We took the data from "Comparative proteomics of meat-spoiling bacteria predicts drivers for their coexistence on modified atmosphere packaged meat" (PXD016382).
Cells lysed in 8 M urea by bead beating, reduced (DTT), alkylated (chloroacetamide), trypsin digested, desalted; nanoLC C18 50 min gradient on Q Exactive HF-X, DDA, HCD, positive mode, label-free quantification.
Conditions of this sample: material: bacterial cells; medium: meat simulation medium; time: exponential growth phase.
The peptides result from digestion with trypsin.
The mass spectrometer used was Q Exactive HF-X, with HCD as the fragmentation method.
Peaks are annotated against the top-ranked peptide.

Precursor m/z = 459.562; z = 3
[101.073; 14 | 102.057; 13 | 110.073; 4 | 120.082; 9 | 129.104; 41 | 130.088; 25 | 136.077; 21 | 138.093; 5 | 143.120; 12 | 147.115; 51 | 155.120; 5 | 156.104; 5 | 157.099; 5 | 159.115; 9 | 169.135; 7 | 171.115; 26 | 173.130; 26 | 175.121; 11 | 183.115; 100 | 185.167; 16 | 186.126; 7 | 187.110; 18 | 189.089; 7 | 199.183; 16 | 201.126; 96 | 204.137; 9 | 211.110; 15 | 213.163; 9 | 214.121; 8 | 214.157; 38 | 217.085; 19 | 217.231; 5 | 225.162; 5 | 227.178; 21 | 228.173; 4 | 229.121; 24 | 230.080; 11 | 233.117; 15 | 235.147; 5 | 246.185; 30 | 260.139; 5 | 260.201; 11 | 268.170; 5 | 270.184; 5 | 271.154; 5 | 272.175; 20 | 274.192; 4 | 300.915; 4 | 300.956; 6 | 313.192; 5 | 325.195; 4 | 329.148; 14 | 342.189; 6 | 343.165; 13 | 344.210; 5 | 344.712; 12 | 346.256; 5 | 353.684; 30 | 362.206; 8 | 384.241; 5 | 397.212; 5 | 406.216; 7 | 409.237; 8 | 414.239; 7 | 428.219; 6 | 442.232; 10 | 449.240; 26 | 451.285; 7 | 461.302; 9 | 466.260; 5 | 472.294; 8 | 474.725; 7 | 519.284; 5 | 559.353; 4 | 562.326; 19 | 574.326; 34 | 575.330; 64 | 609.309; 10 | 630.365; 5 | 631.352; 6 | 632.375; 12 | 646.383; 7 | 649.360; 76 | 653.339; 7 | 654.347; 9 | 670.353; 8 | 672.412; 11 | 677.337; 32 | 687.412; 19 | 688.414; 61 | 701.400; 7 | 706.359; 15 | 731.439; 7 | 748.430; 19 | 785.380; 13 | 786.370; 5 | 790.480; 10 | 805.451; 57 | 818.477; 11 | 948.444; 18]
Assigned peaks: 102.057 (immonium E), 110.073 (immonium H), 120.082 (immonium F), 136.077 (immonium Y), 173.130 (a2), 175.121 (y1), 183.115 (b2-H2O), 201.126 (b2), 272.175 (y2), 409.237 (y3), 474.725 (y7 2+), 670.353 (y5), 785.380 (y6), 948.444 (y7)
Interpretation: LSEVYDNFHPR [99%]
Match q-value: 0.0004
Precursor neutral mass: 1375.664 Da
Probably mixed in: LGVSLSGTGK, 2+, precursor 459.77. Ions: 147.115 (y1), 171.115 (b2), 204.137 (y2), 270.184 (b3), 362.206 (y4), 449.240 (y5), 562.326 (y6), 649.360 (y7), 748.430 (y8), 805.451 (y9)